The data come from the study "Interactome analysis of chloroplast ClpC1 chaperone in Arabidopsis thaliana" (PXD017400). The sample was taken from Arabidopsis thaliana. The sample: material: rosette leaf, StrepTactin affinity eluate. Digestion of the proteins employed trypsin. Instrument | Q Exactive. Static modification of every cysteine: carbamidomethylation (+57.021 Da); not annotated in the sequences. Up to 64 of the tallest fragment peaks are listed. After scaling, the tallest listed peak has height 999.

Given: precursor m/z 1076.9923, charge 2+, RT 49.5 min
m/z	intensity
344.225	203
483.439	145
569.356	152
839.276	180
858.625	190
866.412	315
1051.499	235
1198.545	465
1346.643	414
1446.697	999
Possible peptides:
- AYADGTQTFFNAFVEAMNR, weak, 60%
Peak assignments: 866.412: y7 | 1051.499: y9 | 1198.545: y10 | 1446.697: y12